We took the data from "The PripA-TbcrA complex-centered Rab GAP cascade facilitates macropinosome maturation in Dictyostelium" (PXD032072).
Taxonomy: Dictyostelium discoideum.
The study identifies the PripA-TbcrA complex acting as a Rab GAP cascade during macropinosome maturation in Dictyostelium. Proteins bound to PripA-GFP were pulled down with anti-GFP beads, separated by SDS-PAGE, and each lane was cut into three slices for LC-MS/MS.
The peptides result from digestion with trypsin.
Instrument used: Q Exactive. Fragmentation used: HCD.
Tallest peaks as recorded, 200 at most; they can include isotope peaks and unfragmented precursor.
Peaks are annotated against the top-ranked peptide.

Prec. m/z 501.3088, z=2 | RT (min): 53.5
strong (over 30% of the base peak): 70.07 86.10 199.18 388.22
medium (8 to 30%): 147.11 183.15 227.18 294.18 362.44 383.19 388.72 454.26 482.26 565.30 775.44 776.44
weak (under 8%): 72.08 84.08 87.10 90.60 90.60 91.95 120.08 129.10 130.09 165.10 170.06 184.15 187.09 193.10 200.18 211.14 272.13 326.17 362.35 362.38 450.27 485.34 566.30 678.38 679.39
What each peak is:
- 70.07: imm. P
- 72.08: imm. V
- 84.08: imm. K-NH3
- 86.10: imm. L/I
- 87.10: imm. L/I 13C
- 120.08: imm. F
- 129.10: y1-H2O
- 130.09: y1-NH3
- 147.11: y1
- 183.15: LP-CO internal
- 184.15: LP-CO internal 13C
- 199.18: a2
- 200.18: a2 13C
- 211.14: LP internal
- 227.18: b2
- 272.13: DGV internal
- 294.18: y2
- 326.17: PID internal
- 383.19: PIDG internal
- 388.22: y7(2+)
- 388.72: y7(2+) 13C
- 450.27: y4
- 482.26: PIDGV internal
- 565.30: y5
- 566.30: y5 13C
- 678.38: y6
- 679.39: y6 13C
- 775.44: y7
- 776.44: y7 13C
Likeliest peptide: ILPIDGVFK (99%)
Chemical formula: C49H80N10O12; Monoisotopic mass: 1000.5957 Da; Intensity explained: 91%; Backbone bonds with an ion: 6 of 8; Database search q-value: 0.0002; Source protein: Leucine-rich repeat-containing protein (DDB_G0276543, Q86HD8); Species: Dictyostelium discoideum; Order not shown by the fragments: G6-V7